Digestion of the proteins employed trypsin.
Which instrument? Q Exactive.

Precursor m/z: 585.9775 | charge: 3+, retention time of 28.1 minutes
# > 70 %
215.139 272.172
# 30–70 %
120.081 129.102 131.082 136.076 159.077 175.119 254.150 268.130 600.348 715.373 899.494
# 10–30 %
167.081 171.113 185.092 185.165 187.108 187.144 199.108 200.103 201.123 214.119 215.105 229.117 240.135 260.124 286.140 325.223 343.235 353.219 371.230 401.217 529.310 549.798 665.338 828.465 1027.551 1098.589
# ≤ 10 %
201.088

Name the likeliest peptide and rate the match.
{"SATPSTIAQAIDAKEPR": "99%"}

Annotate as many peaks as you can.
175.119 y1, 272.172 y2, 401.217 y3, 529.310 y4, 600.348 y5, 715.373 y6, 828.465 y7, 899.494 y8, 1027.551 y9, 1098.589 y10, 549.798 y10²⁺, 159.077 b2, 260.124 b3, 131.082 a2, 167.081 int. PS-H2O, 171.113 int. TP-CO, 185.092 int. PS, 187.144 int. TI-CO, 199.108 int. TP, 200.103 int. AQ, 201.123 int. ID-CO, 215.139 int. TI, 229.117 int. ID, 268.130 int. TPS-H2O, 286.140 int. TPS